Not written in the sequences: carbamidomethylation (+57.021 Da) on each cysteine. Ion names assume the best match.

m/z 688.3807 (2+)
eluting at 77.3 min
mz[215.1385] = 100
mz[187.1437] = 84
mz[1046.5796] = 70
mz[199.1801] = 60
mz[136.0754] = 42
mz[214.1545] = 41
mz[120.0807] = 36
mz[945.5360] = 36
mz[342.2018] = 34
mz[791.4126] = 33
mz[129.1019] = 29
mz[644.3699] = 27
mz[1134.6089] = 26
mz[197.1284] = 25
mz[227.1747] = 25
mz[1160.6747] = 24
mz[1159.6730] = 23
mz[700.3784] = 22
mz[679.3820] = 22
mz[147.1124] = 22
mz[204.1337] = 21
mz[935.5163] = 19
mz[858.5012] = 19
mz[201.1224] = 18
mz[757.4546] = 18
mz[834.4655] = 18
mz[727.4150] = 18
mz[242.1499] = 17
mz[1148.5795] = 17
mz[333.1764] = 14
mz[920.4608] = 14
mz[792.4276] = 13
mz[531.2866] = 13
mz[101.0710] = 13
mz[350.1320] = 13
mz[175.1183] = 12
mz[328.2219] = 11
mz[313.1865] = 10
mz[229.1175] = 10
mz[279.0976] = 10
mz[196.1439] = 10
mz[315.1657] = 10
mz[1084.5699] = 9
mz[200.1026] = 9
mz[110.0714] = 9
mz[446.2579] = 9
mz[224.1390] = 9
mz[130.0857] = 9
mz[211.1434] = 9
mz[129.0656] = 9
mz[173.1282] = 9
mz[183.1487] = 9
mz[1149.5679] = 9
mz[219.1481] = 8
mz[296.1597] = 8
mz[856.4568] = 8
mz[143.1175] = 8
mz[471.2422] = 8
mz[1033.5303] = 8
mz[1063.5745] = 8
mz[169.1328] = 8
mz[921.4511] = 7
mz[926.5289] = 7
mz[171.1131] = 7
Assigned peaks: y1 at 147.1124, y2 at 204.1337, y3 at 333.1764, y4 at 446.2579, y8 at 834.4655, y9 at 935.5163, y10 at 1063.5745, y11 at 1134.6089, b2 at 242.1499, b3 at 313.1865, y1-H2O at 129.1019, y1-NH3 at 130.0857, y3-H2O at 315.1657, b2-H2O at 224.1390, b3-NH3 at 296.1597, a1 at 101.0710, a2 at 214.1545, prec-H2O^2+ at 679.3820, imm. F at 120.0807
Matches: {"QIAQTFGALLEGK": "99%"}
Modifications: none
Chemical formula: C62H102N16O19
Cleavages seen: 8 of 12
Taxon: Nasonia vitripennis
Order not shown by the fragments: Q1-I2, F6-L9
Further peaks fit a co-eluting peptide: TLITSTIIENIR (2+, m/z 687.41): y1 at 175.1183, b2 at 215.1385, b3 at 328.2219, y4 at 531.2866, y5 at 644.3699, y6 at 757.4546, y7 at 858.5012, y8 at 945.5360, y9 at 1046.5796

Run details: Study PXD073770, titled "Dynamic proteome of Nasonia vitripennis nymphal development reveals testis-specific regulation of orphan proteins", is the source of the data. Sample from Nasonia vitripennis. Cleaved with trypsin. Mass spectrometer: Q Exactive HF.